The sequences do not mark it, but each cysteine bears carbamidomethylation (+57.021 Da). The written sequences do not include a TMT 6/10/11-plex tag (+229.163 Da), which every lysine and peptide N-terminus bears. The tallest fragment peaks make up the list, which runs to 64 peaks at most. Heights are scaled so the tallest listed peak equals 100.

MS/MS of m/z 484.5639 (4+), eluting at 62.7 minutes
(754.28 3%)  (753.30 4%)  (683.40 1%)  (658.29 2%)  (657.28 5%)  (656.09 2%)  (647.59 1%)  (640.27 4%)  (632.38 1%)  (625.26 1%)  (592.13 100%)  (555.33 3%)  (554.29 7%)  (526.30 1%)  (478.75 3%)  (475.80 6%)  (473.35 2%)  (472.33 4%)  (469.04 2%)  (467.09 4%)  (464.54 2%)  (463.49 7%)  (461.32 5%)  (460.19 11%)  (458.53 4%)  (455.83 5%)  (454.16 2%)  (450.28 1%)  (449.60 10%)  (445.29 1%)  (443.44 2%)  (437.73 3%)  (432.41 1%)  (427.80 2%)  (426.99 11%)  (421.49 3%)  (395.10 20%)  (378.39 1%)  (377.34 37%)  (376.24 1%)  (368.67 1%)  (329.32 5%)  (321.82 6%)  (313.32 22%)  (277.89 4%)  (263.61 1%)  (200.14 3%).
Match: VPQAQPAKPALK (confidence 98%)
Elemental formula: C81[13C]12H158N19[15N]3O21; Precursor mass error: -1.1 ppm; Cleavages seen: 4 of 11; Protein: Double-stranded RNA-binding protein Staufen homolog 1 (Stau1, Q9Z108); Position in protein: 266-277; Organism: Mus musculus; Residues whose order the peaks leave open: V1-Q3, P6-K8, P9-K12
Ion assignments: 313.32: b_4 2+, 377.34: b_5 2+, 395.10: y_7 3+, 472.33: y_2-NH3, 473.35: y_2-NH3 isotope, 554.29: b_3, 555.33: b_3 isotope, 592.13: y_7 2+, 657.28: y_4, 658.29: y_4 isotope, 753.30: b_5

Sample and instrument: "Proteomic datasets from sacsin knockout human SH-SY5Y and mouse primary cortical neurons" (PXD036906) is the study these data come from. The sample material stems from Mus musculus. The enzyme used for digestion was trypsin. Fragmentation technique: CID. Low-resolution MS/MS; allow 0.5 m/z on fragment masses.